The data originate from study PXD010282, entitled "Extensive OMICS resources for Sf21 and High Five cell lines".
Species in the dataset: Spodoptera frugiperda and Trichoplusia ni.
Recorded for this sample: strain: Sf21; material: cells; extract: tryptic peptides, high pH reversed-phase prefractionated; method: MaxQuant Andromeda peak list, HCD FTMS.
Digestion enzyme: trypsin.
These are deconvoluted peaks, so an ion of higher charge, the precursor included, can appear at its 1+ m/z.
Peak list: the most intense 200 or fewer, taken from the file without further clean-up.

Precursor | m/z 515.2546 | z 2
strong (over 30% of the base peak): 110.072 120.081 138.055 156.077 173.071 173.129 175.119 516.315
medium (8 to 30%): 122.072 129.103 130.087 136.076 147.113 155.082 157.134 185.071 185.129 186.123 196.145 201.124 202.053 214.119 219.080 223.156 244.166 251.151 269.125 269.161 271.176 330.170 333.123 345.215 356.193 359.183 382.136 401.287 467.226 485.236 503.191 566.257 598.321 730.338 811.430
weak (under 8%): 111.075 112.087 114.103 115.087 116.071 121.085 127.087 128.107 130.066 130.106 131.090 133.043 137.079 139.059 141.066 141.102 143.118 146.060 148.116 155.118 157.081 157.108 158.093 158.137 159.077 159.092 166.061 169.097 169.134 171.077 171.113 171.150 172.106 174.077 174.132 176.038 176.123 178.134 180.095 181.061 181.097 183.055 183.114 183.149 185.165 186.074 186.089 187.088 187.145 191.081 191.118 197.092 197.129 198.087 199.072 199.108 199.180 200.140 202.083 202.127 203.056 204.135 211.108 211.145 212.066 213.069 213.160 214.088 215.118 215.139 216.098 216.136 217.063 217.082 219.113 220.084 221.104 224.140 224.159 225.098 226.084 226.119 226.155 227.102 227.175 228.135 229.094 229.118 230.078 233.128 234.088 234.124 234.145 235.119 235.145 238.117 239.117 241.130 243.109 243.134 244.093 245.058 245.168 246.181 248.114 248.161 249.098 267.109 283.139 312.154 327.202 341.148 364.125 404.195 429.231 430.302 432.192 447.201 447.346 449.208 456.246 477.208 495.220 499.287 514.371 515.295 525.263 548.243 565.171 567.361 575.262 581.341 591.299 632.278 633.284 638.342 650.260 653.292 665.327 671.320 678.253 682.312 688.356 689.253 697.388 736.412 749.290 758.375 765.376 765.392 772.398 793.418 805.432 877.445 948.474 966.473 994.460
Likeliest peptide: AM(+15.99)NVIESLH, 99%
PTMs: oxidation on M2
Intensity explained: 24%
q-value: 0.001
Ions assigned: 156.077 is y1 | 110.072 is Imm-H | 219.080 is b2 | 251.151 is y2-H2O | 811.430 is y7 | 598.321 is y5 | 356.193 is y3 | 333.123 is b3 | 155.082 is b2-CH4SO | 485.236 is y4 | 269.161 is y2 | 467.226 is y4-H2O | 269.125 is b3-CH4SO | 327.202 is int NVI | 793.418 is y7-H2O | 157.081 is y1 isotope | 404.195 is a4 | 432.192 is b4 | 111.075 is Imm-H isotope | 697.388 is y6 | 456.246 is int NVIE | 220.084 is b2 isotope